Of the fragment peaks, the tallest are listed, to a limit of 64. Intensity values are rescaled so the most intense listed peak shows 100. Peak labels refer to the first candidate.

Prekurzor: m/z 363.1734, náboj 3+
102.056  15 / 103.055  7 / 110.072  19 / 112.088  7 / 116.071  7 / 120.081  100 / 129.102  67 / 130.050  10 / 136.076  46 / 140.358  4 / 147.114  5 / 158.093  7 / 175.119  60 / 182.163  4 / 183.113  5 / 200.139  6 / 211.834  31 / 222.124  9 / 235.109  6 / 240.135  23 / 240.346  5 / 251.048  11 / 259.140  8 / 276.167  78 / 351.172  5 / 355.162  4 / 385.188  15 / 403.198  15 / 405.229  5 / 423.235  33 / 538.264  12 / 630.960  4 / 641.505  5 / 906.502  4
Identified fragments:
* 175.119 = y(1)
* 276.167 = y(2)
* 423.235 = y(3)
* 538.264 = y(4)
* 158.093 = y(1)-NH3
* 259.140 = y(2)-NH3
* 405.229 = y(3)-H2O
* 240.135 = b(2)-H2O
* 403.198 = b(3)-H2O
* 102.056 = a(1)
* 112.088 = R-NH3 immonium
* 120.081 = F immonium
* 136.076 = Y immonium
Rank 1: EKYEDFTR - 0.99
Formula: C48H70N12O17; Intensity explained: 64%; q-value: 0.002; Protein's organism: Bacillus subtilis; Order not fixed by the main ion series: E1-E4

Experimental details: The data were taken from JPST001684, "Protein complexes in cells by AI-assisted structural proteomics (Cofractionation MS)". This sample is of Bacillus subtilis subsp. subtilis str. 168 origin. Sample details: strain: 168. Enzymatic digestion was performed using trypsin. Tandem mass spectra were obtained on Q Exactive.